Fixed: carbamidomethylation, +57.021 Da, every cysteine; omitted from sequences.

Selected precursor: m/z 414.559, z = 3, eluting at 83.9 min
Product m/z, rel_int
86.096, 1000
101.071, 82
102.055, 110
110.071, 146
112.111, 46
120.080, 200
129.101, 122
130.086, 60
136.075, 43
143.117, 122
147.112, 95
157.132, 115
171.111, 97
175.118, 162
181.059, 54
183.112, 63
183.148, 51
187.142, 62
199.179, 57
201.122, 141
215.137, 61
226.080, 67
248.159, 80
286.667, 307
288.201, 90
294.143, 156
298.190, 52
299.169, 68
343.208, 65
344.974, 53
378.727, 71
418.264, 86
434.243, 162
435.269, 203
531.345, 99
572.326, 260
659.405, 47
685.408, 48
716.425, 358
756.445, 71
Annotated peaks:
175.118 → y1 +R
288.201 → y2 +L
435.269 → y3 +F
572.326 → y4 +H
286.667 → y4(2+)
685.408 → y5 +I
343.208 → y5(2+)
756.445 → y6 +A
378.727 → y6(2+)
434.243 → y7-H2O(2+)
226.080 → b2-H2O
102.055 → a1
86.096 → imm L/I
110.071 → imm H
120.080 → imm F
Ranking:
- ENLEAIHFLR	99%
Mods: none
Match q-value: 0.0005
Order not shown by the fragments: E1-E4

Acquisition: Protease: trypsin. Instrument = Q Exactive Plus; fragmentation = HCD.